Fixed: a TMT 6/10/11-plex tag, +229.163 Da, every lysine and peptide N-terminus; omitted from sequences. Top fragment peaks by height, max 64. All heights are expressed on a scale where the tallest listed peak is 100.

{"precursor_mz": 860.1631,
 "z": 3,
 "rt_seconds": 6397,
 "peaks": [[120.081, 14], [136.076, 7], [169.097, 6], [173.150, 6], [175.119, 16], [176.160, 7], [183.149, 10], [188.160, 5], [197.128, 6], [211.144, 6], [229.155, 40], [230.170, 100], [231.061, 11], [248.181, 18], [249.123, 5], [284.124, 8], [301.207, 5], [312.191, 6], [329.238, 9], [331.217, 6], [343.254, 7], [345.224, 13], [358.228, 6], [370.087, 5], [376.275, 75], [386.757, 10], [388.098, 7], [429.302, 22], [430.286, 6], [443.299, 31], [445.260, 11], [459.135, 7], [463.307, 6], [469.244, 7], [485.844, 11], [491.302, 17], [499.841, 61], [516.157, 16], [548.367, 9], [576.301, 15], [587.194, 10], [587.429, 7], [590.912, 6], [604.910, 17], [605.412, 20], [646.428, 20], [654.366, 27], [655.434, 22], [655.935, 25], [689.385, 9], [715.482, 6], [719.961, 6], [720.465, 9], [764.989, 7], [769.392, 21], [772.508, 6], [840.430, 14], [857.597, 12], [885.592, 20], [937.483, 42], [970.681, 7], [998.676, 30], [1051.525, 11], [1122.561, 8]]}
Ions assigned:
y1	376.275
y2	491.302
y3	654.366
y4	769.392
y5	840.430
y6	937.483
y6++	469.244
y7	1051.525
y8	1122.561
b1	587.429
b2	715.482
b3	772.508
b3++	386.757
b4	885.592
b4++	443.299
b5	998.676
b5++	499.841
b6++	548.367
b7++	604.910
b8++	655.434
b8-H2O++	646.428
b9-H2O++	719.961
a4	857.597
a5	970.681
int(PA)	169.097
int(LP-CO)	183.149
int(LP)	211.144
int(TF)	249.123
int(PAD)	284.124
int(PLT)	312.191
F immonium	120.081
Y immonium	136.076
tag ion	230.170
b7++ iso1	605.412
b8++ iso1	655.935
b9-H2O++ iso1	720.465
Best hit: KQGLLPLTFANPADYDK, confident
Theoretical neutral mass: 2577.4775 Da; Precursor mass error: -3.9 ppm; Matched intensity: 71%; Cleavages seen: 16 of 16; Taxon: Drosophila melanogaster; Neutral mass: 2577.467 Da; Residues the ladder does not order: none

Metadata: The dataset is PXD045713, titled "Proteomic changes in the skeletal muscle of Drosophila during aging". The sample was obtained from Drosophila melanogaster. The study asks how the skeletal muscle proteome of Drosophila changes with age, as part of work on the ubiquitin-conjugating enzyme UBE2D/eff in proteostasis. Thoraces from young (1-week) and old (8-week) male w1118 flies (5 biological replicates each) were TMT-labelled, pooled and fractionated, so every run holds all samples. Conditions of this sample: run type: fraction series; strain: w1118; material: thorax (skeletal muscle), male; mixed conditions: age 1 week and 8 weeks; fraction: 13. Proteins were digested with trypsin. Acquisition: HCD on Orbitrap Fusion.